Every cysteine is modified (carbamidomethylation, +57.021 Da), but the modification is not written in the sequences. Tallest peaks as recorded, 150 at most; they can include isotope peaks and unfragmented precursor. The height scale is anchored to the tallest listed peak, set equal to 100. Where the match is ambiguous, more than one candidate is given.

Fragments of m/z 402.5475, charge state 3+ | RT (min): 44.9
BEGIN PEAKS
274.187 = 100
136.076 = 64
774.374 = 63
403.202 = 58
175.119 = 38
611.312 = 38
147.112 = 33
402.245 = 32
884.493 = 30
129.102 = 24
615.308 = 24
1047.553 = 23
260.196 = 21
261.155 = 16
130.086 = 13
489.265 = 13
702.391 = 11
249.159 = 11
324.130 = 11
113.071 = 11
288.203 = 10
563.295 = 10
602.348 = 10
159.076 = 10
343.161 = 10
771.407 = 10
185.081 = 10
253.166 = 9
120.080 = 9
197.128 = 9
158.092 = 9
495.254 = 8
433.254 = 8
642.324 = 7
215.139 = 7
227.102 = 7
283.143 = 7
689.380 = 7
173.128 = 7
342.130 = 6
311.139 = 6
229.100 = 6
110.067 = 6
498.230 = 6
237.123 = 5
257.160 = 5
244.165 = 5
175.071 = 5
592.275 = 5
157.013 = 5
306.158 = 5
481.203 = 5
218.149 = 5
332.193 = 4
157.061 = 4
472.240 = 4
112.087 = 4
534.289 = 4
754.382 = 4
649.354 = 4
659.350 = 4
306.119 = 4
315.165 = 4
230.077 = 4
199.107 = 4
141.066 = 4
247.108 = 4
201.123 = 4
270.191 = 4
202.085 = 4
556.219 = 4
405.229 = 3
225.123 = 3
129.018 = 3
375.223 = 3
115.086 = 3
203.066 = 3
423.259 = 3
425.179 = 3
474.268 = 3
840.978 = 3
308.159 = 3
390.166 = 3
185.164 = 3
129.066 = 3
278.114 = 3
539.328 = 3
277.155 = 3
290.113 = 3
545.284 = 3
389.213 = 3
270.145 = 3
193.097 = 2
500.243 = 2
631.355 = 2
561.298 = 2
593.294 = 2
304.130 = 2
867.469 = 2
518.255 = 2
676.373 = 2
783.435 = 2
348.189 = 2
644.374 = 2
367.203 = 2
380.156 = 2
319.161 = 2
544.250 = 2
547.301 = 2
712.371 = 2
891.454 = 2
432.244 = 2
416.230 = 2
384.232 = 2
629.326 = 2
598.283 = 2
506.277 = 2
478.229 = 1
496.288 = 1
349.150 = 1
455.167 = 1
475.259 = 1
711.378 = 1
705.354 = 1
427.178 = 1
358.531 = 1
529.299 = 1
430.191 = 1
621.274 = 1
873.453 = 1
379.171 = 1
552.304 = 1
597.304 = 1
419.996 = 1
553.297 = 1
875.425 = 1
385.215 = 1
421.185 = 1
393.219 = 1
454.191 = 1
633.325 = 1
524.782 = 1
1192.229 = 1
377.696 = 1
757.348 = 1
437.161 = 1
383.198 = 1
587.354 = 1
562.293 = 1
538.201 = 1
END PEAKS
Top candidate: GTYLRPEDVR (confidence 99%)
PTMs: none; Formula: C52H84N16O17; Monoisotopic mass: 1204.6200 Da; Bond coverage: 8 of 9; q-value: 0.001; Source protein: NADP-dependent oxidoreductase domain-containing protein (g.36223, A0A1B6FRX0); Precursor neutral mass: 1204.621 Da; Stretches of unproven order: G1-T2
Fragment assignments: y1 +R = 175.119; y2 +V = 274.187; y3 +D = 389.213; y4 +E = 518.255; y5 +P = 615.308; y5²⁺ = 308.159; y6 +R = 771.407; y7 +L = 884.493; y8 +Y = 1047.553; b2 +GT = 159.076; y1-NH3 = 158.092; y2-NH3 = 257.160; y4-H2O = 500.243; y5-H2O = 597.304; y5-NH3 = 598.283; y6-NH3 = 754.382; y6-NH3²⁺ = 377.696; y7-NH3 = 867.469; b2-H2O = 141.066; b3-H2O = 304.130; PED internal = 342.130; YLR internal = 433.254; LRPE internal = 496.288; RPED internal = 498.230; imm R-NH3 = 112.087; imm Y = 136.076

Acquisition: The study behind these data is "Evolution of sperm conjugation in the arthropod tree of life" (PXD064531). The sample: organism: Cuerna striata; material: spermatostyles (pooled from several males); extract: SDS-PAGE gel slice, in-gel tryptic digest; fraction: gel slice 4. Digested with trypsin. The mass spectrometer used for acquisition was Orbitrap Fusion Lumos.